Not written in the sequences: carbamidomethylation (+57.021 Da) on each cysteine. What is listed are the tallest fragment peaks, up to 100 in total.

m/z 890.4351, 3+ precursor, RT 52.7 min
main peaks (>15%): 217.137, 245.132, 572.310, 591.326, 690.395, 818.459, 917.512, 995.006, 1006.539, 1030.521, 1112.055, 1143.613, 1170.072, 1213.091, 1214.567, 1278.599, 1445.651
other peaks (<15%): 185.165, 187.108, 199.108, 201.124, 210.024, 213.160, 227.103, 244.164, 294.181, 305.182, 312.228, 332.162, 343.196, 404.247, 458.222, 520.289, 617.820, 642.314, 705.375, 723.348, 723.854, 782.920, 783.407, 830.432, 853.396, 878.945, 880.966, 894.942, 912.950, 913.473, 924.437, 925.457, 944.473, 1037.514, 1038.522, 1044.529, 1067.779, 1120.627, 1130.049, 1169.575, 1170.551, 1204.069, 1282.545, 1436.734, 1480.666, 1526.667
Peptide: IMSDYATVERDTGSPEVQVAMLTR
Certainty: high
Modifications: none | Explained intensity: 63% | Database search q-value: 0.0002 | Neutral mass: 2668.283 Da | Residues whose order the peaks leave open: R10-S14, P15-E16, M21-R24
Interpreted peaks:
- 520.289: y4
- 591.326: y5 +A
- 690.395: y6 +V
- 818.459: y7 +Q
- 917.512: y8 +V
- 1143.613: y10 +PE
- 572.310: y10++
- 830.432: y15++
- 894.942: y16++ +E
- 944.473: y17++ +V
- 995.006: y18++ +T
- 1030.521: y19++ +A
- 1112.055: y20++ +Y
- 1169.575: y21++ +D
- 1213.091: y22++ +S
- 1278.599: y23++ +M
- 245.132: b2 +IM
- 332.162: b3 +S
- 1526.667: b14
- 1204.069: y22-H2O++
- 217.137: a2
- 199.108: internal-PE-CO
- 201.124: internal-TV
- 227.103: internal-PE

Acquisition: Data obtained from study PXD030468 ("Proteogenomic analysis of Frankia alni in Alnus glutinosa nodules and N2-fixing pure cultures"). organism=Frankia alni. Recorded for this sample: strain: ACN14a. Digestion protease: trypsin. Instrument = Q Exactive HF.